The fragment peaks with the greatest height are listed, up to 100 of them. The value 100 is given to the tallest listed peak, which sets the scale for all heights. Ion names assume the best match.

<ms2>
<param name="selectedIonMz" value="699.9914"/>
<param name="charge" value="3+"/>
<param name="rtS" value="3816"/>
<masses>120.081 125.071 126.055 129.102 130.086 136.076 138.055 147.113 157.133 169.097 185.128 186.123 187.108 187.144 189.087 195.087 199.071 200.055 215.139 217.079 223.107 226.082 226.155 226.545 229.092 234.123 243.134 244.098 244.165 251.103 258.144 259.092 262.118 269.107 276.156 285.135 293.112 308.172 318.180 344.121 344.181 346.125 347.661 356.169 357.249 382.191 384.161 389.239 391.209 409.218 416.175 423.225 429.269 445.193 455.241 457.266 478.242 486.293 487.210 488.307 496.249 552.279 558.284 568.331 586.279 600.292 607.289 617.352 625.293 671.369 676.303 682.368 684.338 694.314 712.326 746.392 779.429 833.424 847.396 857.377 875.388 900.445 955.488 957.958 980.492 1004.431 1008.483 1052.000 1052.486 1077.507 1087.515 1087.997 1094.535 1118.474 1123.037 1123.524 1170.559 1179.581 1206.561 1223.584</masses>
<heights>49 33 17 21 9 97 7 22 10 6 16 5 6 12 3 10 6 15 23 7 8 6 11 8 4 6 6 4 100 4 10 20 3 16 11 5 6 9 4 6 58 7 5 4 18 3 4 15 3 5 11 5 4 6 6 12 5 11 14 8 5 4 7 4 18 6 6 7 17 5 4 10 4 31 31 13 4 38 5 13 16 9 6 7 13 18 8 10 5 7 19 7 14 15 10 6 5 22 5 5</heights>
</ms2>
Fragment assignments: 147.11 (y1), 276.16 (y2), 389.24 (y3), 488.31 (y4), 617.35 (y5), 746.39 (y6), 833.42 (y7), 980.49 (y8), 1094.54 (y9), 1223.58 (y10), 195.09 (b2), 308.17 (b3), 409.22 (b4), 496.25 (b5), 625.29 (b6), 712.33 (b7), 875.39 (b8), 1004.43 (b9), 1118.47 (b10), 129.10 (y1-H2O), 130.09 (y1-NH3), 258.14 (y2-H2O), 1077.51 (y9-NH3), 1206.56 (y10-NH3), 391.21 (b4-H2O), 478.24 (b5-H2O), 607.29 (b6-H2O), 347.66 (b7-H2O++), 857.38 (b8-H2O), 847.40 (a8), 694.31 (precursor-NH3+++), 187.14 (internal IT-CO), 189.09 (internal TS), 199.07 (internal SE-H2O), 215.14 (internal IT), 217.08 (internal SE), 223.11 (internal SY-CO), 234.12 (internal NF-CO), 243.13 (internal LE), 251.10 (internal SY), 259.09 (internal EE), 262.12 (internal NF), 293.11 (internal YE), 346.13 (internal SEE), 445.19 (internal SEEV), 120.08 (imm. F), 136.08 (imm. Y)
Call: HGITSESYENFSEEVLEK, confident
Mods: none | Elemental formula: C91H136N22O35 | Calculated mass: 2096.9538 Da | Precursor mass error: -0.7 ppm | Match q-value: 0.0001 | Taxon: Fervidobacterium pennivorans | Measured neutral mass: 2096.952 Da | Order not shown by the fragments: H1-G2

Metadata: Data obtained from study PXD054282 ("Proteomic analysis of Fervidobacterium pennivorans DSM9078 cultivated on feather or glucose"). Sampled organism(s): Fervidobacterium pennivorans DSM 9078. The sample: strain: DSM 9078; genome: CP003260. Cleaved with trypsin. Which instrument? Orbitrap Exploris 480.